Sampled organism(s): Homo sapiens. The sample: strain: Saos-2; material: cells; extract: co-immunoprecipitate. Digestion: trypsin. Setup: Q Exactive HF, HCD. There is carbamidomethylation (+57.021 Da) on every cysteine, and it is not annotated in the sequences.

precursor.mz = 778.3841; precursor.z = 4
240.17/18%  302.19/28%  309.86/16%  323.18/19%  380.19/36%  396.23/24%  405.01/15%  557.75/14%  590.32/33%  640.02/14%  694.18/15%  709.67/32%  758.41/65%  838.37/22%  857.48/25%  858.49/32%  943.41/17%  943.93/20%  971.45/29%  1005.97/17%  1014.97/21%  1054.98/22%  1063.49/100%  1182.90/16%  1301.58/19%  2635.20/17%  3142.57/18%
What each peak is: 1063.49 [y19++]; 758.41 [b8]; 380.19 [b4]; 590.32 [b6]; 971.45 [y17++]; 857.48 [b9]; 396.23 [int PAVQ]; 1054.98 [y19-NH3++]; 1014.97 [y18++]; 1005.97 [y18-H2O++]
Putative peptide: GPPQPLPAVQPSGPINMEETRPEGSYFSK, 0.90
Chemical formula: C138H212N36O44S
Precursor mass error: -3.4 ppm
Matched intensity: 53%
Taxon: Homo sapiens